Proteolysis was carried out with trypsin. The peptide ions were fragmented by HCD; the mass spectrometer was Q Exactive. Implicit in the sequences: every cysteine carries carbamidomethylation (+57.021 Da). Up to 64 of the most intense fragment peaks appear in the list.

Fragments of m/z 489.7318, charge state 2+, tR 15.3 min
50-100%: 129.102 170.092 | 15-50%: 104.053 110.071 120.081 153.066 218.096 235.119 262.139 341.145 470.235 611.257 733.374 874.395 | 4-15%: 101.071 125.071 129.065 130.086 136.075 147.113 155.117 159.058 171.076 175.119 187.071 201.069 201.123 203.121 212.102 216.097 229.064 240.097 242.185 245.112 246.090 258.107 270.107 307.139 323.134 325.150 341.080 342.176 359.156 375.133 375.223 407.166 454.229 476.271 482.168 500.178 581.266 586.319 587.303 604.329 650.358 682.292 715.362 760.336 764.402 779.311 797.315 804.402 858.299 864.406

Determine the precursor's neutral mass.
977.449 Da; that is (m/z − 1.00728) times 2.

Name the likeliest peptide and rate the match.
#1 NMEQTIKD 99%

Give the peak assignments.
y2 at 262.139; y3 at 375.223; y4 at 476.271; y5 at 604.329; y6 at 733.374; y7 at 864.406; b2 at 246.090; b3 at 375.133; y2-NH3 at 245.112; y5-H2O at 586.319; y5-NH3 at 587.303; y6-H2O at 715.362; b2-NH3 at 229.064; a2 at 218.096; EQT-H2O internal at 341.145; EQT internal at 359.156; immonium Q at 101.071; immonium M at 104.053

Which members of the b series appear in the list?
b2 and b3.

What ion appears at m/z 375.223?
mz=375.223; ion=y3; description=the last 3 residues (IKD), charge 1+